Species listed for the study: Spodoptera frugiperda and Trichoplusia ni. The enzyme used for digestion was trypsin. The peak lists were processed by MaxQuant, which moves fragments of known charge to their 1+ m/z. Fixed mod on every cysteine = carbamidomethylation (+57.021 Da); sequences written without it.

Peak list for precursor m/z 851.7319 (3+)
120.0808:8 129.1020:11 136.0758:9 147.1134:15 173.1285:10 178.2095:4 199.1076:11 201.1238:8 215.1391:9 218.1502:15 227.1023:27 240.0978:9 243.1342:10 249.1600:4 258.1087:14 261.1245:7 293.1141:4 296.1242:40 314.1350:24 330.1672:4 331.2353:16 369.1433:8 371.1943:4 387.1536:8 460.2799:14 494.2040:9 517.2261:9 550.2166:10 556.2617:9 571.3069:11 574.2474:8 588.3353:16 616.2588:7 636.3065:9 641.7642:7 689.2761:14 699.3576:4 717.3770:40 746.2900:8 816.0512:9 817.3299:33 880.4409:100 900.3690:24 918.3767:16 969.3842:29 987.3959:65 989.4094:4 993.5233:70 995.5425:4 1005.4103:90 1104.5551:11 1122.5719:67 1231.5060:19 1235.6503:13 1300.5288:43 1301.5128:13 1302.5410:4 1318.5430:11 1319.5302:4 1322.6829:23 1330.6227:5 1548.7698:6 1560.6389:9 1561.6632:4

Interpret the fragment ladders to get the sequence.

Precursor m/z 851.7319, charge 3+, neutral mass 2552.174 Da.

y ions in order from the C-terminus, measured from water plus a proton (19.018):
y1 147.1134: +128.0956 = K
y2 218.1502: +71.0368 = A
y3 331.2353: +113.0851 = L/I
y4 460.2799: +129.0446 = E
y5 588.3353: +128.0554 = Q
y6 717.3770: +129.0417 = E
y7 880.4409: +163.0639 = Y
y8 993.5233: +113.0824 = L/I
y9 1122.5719: +129.0486 = E
y10 1235.6503: +113.0784 = L/I
y11 1322.6829: +87.0326 = S
y13 1548.7698: +226.0869 = a gap, perhaps E + P
Beyond the last y ion, up to the whole peptide (MH+): 1004.41 = residues not identified by this step

Stepping through the b ions from the N-terminus, beginning from a proton (1.007):
b ion 517.2261: +516.2188 = residues not identified by this step
b ion 574.2474: +57.0213 = G
b ion 689.2761: +115.0287 = a mass that would fit D
b ion 746.2900: +57.0139 = G
b ion 817.3299: +71.0399 = A
b ion 918.3767: +101.0468 = T
b ion 1005.4103: +87.0336 = S
b ion 1231.5060: +226.0957 = a gap, perhaps E + P
b ion 1318.5430: +87.0370 = S

Together the steps give <gap 516.2188>G<gap 115.0287>GATS<gap 226.0957>SLELYEQELAK, with each open stretch written as its mass. Leu and Ile weigh the same, so both are written L.

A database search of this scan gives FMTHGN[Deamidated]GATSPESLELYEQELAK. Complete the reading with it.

516.2188: FMTH, 516.215 by calculation
115.0287: N[Deamidated], 115.027 by calculation
226.0957: PE, 226.095 by calculation
Whole peptide: calculated 2552.174 Da, measured 2552.174.

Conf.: 99%
Peak labels: 120.0808: Imm-F | 129.1020: y1-18 | 136.0758: Imm-Y | 147.1134: y1 | 199.1076: int PE-28 | 201.1238: y2-17 | 215.1391: int LE-28 | 218.1502: y2 | 227.1023: int PE | 240.0978: int EQ-18 | 243.1342: int LE | 258.1087: int EQ | 293.1141: int YE | 296.1242: int SPE-18 | 314.1350: int SPE | 330.1672: int ESL | 331.2353: y3 | 369.1433: int EQE-18 | 371.1943: int QEL | 387.1536: int EQE | 460.2799: y4 | 494.2040: b10-18(2+) | 517.2261: b4 | 550.2166: int YEQE | 556.2617: int PESLE | 571.3069: y5-17 | 574.2474: b5 | 588.3353: y5 | 616.2588: b12(2+) | 689.2761: b6 | 699.3576: y6-18 | 717.3770: y6 | 746.2900: b7 | 817.3299: b8 | 880.4409: y7 | 900.3690: b9-18 | 918.3767: b9 | 987.3959: b10-18 | 993.5233: y8 | 1005.4103: b10 | 1104.5551: y9-18 | 1122.5719: y9 | 1231.5060: b12 | 1235.6503: y10 | 1300.5288: b13-18 | 1301.5128: b13-17 | 1318.5430: b13 | 1322.6829: y11 | 1548.7698: y13 | 1560.6389: b15